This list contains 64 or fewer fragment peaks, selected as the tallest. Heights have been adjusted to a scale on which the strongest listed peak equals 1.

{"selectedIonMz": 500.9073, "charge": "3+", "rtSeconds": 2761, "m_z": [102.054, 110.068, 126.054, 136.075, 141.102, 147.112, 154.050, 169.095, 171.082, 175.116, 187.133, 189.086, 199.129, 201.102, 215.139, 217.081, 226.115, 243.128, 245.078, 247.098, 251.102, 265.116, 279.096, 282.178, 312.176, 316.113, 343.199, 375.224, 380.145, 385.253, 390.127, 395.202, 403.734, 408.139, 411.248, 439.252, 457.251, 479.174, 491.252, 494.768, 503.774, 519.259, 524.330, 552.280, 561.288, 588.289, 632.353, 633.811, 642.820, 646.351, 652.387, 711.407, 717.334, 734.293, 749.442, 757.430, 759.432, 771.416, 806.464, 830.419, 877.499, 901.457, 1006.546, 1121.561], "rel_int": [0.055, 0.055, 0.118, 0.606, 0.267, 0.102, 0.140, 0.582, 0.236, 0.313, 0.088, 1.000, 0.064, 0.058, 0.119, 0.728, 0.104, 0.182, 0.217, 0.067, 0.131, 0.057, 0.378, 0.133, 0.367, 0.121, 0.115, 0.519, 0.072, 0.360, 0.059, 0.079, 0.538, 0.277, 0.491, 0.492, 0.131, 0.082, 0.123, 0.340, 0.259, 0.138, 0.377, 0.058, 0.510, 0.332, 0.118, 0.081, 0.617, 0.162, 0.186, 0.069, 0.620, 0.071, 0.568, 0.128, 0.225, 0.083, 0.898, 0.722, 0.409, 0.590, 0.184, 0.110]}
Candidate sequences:
1. SEYDEAGPQIVHR | almost certain, 99%
Intensity explained: 63%
Bond coverage: 11 of 12
Order not shown by the fragments: S1-E2
Peak labels: 102.05 immonium E, 136.08 immonium Y, 175.12 y1, 189.09 a2, 217.08 b2, 245.08 internal-DE, 251.10 internal-YD-CO, 279.10 internal-YD, 312.18 y2, 316.11 internal-DEA, 375.22 y6++, 380.15 b3, 390.13 internal-EYD-H2O, 403.73 y7++, 408.14 internal-EYD, 411.25 y3, 439.25 y8++, 479.17 internal-YDEA, 494.77 y9-H2O++, 503.77 y9++, 524.33 y4, 552.28 y10-H2O++, 561.29 y10++, 633.81 y11-H2O++, 642.82 y11++, 652.39 y5, 749.44 y6, 806.46 y7, 877.50 y8, 1006.55 y9, 1121.56 y10

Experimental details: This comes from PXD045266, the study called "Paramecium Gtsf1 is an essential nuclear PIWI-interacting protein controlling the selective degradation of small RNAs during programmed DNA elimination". Taxonomy: Paramecium triaurelia. Cleavage enzyme: trypsin. The instrument was LTQ Orbitrap Elite.